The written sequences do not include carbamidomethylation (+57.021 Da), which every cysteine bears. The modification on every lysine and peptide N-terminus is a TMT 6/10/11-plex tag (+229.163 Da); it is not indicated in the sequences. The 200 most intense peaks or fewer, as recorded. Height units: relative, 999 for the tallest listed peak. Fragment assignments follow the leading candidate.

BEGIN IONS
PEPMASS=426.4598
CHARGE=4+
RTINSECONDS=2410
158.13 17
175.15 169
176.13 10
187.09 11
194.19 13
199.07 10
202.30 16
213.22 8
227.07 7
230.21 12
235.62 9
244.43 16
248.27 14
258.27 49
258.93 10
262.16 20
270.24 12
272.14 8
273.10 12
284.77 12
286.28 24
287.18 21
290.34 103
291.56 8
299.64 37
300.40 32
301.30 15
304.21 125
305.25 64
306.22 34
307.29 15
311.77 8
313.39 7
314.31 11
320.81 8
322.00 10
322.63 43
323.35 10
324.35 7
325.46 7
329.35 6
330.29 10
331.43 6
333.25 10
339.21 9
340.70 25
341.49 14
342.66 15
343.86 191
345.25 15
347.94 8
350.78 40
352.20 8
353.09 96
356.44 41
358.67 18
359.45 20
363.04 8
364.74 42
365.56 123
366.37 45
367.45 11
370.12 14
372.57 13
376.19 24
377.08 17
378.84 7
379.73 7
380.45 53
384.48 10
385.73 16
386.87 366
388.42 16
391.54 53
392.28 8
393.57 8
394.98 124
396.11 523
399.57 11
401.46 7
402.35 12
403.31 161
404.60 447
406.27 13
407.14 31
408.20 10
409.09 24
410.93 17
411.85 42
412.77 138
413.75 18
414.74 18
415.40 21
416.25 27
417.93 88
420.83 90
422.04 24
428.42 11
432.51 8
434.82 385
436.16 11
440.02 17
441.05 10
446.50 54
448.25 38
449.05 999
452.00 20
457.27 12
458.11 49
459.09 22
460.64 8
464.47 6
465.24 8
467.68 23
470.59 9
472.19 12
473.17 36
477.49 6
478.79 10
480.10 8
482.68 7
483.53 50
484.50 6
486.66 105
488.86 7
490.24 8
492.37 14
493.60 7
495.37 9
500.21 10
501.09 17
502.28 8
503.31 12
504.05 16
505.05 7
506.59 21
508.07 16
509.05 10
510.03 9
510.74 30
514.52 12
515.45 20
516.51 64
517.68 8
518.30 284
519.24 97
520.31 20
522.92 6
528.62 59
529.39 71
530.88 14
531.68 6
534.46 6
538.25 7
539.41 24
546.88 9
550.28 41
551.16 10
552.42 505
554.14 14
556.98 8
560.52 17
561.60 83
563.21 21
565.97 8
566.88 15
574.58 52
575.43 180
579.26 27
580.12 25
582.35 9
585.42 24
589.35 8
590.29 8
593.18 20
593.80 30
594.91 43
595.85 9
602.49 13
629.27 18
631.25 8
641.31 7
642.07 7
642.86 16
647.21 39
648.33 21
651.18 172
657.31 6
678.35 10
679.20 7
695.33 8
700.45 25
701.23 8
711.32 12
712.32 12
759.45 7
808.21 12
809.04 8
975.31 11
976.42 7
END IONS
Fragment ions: {"175.15": "y1", "304.21": "y2", "403.31": "y3", "518.30": "y4", "647.21": "y5", "404.60": "y6++", "594.91": "y9++", "515.45": "b2", "353.09": "b6+++", "396.11": "b7+++", "651.18": "b8++", "700.45": "b9++", "449.05": "b5++ or y10+++", "519.24": "y4 isotope", "648.33": "y5 isotope"}
Likeliest peptide: ERPFHCEDVER
Assignment confidence: confident, 99%
Mods: only the fixed ones
Chemical formula: C69[13C]4H112N21[15N]O23S
Error: +0.3 ppm
Backbone bonds with an ion: 7 of 10
Species: Paratrimastix pyriformis
Precursor neutral mass: 1701.810 Da
Order taken from the database: E1-R2, P3-H5

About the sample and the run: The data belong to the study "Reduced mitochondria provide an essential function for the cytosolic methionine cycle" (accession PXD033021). The biological source of the sample is Paratrimastix pyriformis. Sample details: material: cells; tmt channels: differential centrifugation subcellular fractions (LOPIT). Proteins were subjected to digestion with trypsin. Instrument: Orbitrap Fusion; fragmentation: CID. MS2 resolution: low (0.5 m/z tolerance).